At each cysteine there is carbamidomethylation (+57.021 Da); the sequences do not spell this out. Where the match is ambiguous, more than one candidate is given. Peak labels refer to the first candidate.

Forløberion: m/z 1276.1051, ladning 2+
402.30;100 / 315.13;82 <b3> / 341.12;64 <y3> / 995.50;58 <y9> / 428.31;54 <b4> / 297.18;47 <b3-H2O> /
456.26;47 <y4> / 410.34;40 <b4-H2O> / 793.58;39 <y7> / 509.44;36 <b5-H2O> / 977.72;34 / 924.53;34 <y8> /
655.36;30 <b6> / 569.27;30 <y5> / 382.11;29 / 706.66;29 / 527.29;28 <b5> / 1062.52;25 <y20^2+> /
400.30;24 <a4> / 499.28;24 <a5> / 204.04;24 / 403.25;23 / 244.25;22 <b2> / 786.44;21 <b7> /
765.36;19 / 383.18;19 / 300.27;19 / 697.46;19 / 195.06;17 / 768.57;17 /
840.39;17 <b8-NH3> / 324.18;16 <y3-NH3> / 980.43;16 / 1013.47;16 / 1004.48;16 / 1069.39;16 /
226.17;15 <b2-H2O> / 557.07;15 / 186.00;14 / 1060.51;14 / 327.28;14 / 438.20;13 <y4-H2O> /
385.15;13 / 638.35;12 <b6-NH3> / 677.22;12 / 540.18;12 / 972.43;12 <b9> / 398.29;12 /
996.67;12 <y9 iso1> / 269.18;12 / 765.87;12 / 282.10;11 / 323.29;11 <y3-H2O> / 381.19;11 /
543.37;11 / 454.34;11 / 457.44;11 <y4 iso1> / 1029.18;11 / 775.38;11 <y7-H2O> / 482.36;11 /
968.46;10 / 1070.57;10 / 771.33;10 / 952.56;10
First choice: ENALVQMADGSQAQLAMSHLN[+0.9840]GHK (98%)
Elemental formula: C105H171N33O37S2
Share of listed intensity explained: 56%
Cleavages seen: 13 of 23
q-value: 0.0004
From protein: Polypyrimidine tract-binding protein 1 (Ptbp1, P17225)

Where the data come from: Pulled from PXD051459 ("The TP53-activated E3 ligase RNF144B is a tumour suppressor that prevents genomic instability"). The sample was sourced from Mus musculus. The study asks which proteins the TP53 target E3 ubiquitin ligase RNF144B controls during suppression of transformation. Oncogene-expressing (E1A and HRas G12V) mouse embryonic fibroblasts carrying a control shRNA against Renilla luciferase or an shRNA against Rnf144b were compared by label-free steady-state proteomics in three biological replicates each. Sample conditions: material: oncogene-expressing (E1A, HRas G12V) mouse embryonic fibroblasts; genotype: Rnf144b knockdown (shRNA); medium: DMEM with 10% FBS. The digestion used trypsin. Tandem mass spectra were obtained on Orbitrap Eclipse by means of HCD fragmentation. Expect fragment mass errors of up to 0.5 m/z.